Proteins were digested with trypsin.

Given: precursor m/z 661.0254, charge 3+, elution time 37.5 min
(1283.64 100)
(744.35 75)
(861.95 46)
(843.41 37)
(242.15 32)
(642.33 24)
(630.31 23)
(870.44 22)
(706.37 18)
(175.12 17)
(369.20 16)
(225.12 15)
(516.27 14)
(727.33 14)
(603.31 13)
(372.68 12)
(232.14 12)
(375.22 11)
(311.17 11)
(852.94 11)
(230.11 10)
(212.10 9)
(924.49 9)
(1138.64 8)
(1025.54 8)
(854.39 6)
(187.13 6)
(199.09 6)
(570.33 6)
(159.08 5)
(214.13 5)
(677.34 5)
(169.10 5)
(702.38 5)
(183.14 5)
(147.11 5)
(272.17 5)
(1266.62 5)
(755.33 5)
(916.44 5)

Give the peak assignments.
175.12: y1; 232.14: y2; 369.20: y3; 516.27: y4; 630.31: y5; 744.35: y6; 372.68: y6++; 843.41: y7; 1283.64: y11; 642.33: y11++; 706.37: y12++; 242.15: b2; 570.33: b5; 1138.64: b10; 214.13: y2-H2O; 727.33: y6-NH3; 1266.62: y11-NH3; 861.95: y15-NH3++; 225.12: b2-NH3; 212.10: internal QT-H2O; 230.11: internal QT

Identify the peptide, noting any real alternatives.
{"LQQTVKPETLVNNFHGR": "confident, 99%"}

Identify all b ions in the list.
b2, b5 and b10.